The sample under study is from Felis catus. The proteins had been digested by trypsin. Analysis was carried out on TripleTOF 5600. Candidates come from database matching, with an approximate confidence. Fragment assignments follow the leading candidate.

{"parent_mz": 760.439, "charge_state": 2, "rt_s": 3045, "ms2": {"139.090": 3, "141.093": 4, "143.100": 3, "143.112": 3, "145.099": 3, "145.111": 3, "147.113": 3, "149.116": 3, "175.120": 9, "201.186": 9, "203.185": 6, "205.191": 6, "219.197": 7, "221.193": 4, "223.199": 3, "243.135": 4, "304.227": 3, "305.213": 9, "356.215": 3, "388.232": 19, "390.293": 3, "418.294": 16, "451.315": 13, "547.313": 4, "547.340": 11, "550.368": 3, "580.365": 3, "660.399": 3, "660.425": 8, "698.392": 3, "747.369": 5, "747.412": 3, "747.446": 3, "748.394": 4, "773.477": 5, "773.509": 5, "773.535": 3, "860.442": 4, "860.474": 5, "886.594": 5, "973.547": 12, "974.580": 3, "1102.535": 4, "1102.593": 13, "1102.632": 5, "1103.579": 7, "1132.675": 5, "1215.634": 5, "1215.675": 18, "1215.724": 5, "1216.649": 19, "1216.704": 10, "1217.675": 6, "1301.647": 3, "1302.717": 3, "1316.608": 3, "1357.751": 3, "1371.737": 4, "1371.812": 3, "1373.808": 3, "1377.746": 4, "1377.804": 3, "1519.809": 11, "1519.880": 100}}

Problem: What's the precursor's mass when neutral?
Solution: 1518.863 Da, obtained as 2 × (m/z − 1.00728).

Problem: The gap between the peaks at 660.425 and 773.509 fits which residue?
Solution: The step is 113.084; leucine or isoleucine (L/I) has residue mass 113.084 and matches it.

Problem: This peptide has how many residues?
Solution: The peptide has 10 residues.

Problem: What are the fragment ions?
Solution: 175.120 [y1], 388.232 [y3], 747.369 [y6], 860.474 [y7], 973.547 [y8], 1102.593 [y9], 418.294 [b1], 547.340 [b2], 660.425 [b3], 773.509 [b4], 886.594 [b5], 1132.675 [b7], 1519.880 [parent], 305.213 [whole tag]

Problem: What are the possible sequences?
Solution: [+304.2054]-LELLLMDNVR (0.99)

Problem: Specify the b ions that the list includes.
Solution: b1, b2, b3, b4, b5 and b7.

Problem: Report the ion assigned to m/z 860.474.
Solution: m/z 860.474 is y7: the last 7 residues (LLMDNVR), charge 1+.

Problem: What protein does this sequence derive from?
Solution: Integrin subunit alpha 3 (ITGA3, A0ABI7Z194), residues 588 to 597.

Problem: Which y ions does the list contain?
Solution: y1, y3, y6, y7, y8 and y9.